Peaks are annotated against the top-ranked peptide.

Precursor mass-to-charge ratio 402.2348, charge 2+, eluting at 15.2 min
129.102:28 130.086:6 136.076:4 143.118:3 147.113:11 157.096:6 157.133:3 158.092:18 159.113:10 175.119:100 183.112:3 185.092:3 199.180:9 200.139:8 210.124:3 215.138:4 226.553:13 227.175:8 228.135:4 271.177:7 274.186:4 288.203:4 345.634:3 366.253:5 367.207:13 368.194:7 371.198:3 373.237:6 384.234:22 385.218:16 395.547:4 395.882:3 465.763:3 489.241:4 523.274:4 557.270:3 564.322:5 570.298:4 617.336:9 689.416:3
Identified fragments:
y1: 147.113
y6: 689.416
y1-18: 129.102
y1-17: 130.086
y4-17^2: 215.138
Possible identities:
- NDKVTVK (confidence 0.35)
Neutral mass: 802.455 Da

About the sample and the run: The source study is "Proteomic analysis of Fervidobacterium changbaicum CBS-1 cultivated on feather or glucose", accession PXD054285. organism=Fervidobacterium changbaicum. Sample details: strain: CBS-1; genome: CP026721. The digesting enzyme was trypsin. Instrument used: Orbitrap Exploris 480.